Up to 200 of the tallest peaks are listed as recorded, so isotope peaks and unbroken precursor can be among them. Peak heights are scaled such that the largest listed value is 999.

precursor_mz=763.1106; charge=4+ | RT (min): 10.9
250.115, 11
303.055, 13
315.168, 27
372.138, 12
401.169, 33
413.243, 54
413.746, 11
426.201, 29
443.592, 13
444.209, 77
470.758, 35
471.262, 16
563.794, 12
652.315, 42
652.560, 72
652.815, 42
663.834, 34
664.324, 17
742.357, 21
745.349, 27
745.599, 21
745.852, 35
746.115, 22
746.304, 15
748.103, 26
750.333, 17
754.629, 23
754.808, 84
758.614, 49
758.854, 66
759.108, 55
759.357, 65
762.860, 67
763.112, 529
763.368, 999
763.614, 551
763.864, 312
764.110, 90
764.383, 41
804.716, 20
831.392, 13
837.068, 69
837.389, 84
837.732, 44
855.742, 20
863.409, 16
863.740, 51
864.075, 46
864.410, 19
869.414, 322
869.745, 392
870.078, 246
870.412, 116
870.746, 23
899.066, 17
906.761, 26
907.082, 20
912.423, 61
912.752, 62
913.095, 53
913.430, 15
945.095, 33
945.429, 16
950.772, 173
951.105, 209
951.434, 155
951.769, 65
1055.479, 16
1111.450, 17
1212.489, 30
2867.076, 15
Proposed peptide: AKDEPPTSPARAEEEDAEADDSGRPRPR (90%)
Mods: none
Calculated monoisotopic mass: 3048.4133 Da
Precursor mass error: -0.0 ppm
Matched intensity: 79%
Backbone bonds with an ion: 9 of 27
Measured neutral mass: 3048.413 Da
Residues the ladder does not order: A1-K2, T7-D16, A17-E18, A19-D20, S22-R28
Ion assignments: y7^2 = 413.243; y8^2 = 470.758; y10^2 = 563.794; y12^2 = 663.834; y22^3 = 804.716; y23^3 = 837.068; y24^3 = 869.414; y25^3 = 912.423; y26^3 = 950.772; b3 = 315.168; b4 = 444.209; b20^2 = 1055.479; b4-H2O = 426.201; precursor-H2O^4 = 758.614; precursor-NH3^4 = 758.854; precursor^4 = 763.112; y7^2 13C = 413.746; y8^2 13C = 471.262; precursor-NH3^4 13C = 759.108; precursor-NH3^4 13C2 = 759.357; precursor^4 13C = 763.368; precursor^4 13C2 = 763.614; precursor^4 13C3 = 763.864; y24^3 13C = 869.745; y24^3 13C2 = 870.078; y24^3 13C3 = 870.412; y25^3 13C = 912.752; y26^3 13C = 951.105; y26^3 13C2 = 951.434; y26^3 13C3 = 951.769

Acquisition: Sample: Myxococcus xanthus DK 1622. Experimental condition: strain: DK1622 background; material: cells. The digesting enzyme was trypsin. MS instrument: Orbitrap Exploris 480 | fragmentation: HCD.